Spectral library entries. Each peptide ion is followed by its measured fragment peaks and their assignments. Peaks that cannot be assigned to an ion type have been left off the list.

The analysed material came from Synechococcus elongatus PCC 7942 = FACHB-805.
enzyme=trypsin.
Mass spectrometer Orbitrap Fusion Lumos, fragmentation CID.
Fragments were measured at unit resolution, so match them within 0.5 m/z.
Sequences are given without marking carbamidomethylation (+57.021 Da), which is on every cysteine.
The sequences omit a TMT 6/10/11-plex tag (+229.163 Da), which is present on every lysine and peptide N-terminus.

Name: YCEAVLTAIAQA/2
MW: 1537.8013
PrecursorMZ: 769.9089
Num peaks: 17
289.12 27 y3+
402.32 21 y4+
574.37 24 y6+
687.51 32 y7+
760.83 98 parent-H2O++
852.48 47 b5+
853.51 14 b5+ isotope
965.53 68 b6+
966.55 20 b6+ isotope
1066.62 42 b7+
1067.56 18 b7+ isotope
1137.63 66 b8+
1138.63 17 b8+ isotope
1250.70 100 b9+
1251.63 44 b9+ isotope
1321.82 78 b10+
1322.76 34 b10+ isotope
Assignment confidence: high, 99%